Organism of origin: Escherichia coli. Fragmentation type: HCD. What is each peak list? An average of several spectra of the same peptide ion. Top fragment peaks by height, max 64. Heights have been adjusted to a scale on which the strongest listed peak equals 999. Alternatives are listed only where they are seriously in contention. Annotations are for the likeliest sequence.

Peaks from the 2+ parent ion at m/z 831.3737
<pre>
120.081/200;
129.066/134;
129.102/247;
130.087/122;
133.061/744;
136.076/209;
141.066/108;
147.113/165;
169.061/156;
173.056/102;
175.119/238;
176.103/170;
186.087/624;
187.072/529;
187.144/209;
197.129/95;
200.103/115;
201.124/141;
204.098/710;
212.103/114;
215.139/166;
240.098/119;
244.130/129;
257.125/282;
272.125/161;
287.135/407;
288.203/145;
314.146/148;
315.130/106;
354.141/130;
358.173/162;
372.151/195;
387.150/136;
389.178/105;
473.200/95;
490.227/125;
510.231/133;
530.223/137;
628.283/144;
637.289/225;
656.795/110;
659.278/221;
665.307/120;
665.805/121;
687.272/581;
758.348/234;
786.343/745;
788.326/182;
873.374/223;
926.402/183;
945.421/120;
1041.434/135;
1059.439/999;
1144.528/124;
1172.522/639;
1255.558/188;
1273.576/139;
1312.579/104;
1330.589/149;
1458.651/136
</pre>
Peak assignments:
m/z 133.061: y1
m/z 136.076: imm Y
m/z 173.056: b2
m/z 186.087: y2-H2O
m/z 187.072: y2-NH3
m/z 187.144: LT-CO internal
m/z 197.129: LT-H2O internal
m/z 200.103: QA internal
m/z 204.098: y2
m/z 215.139: LT internal
m/z 244.130: a3
m/z 257.125: GQA internal
m/z 272.125: b3
m/z 287.135: TGQ internal
m/z 314.146: y3-H2O
m/z 315.130: y3-NH3
m/z 358.173: TGQA internal
m/z 372.151: y4-NH3
m/z 387.150: b4
m/z 389.178: y4
m/z 473.200: y5-NH3
m/z 490.227: y5
m/z 530.223: b10++
m/z 628.283: b12-H2O++
m/z 637.289: b12++
m/z 656.795: b13-H2O++
m/z 659.278: a6
m/z 665.805: b13++
m/z 687.272: b6
m/z 758.348: a7
m/z 786.343: b7
m/z 873.374: b8
m/z 926.402: b9-H2O
m/z 1041.434: b10-H2O
m/z 1059.439: b10
m/z 1144.528: a11
m/z 1172.522: b11
m/z 1255.558: b12-H2O
m/z 1273.576: b12
m/z 1312.579: b13-H2O
m/z 1330.589: b13
m/z 1458.651: b14
Interpretation: DGVDYHVSADLTGQAN
Est. probability: 99%
Calculated mass: 1660.7329 Da
Species: Escherichia coli
Residues whose order the peaks leave open: D1-G2, Y5-H6, A9-D10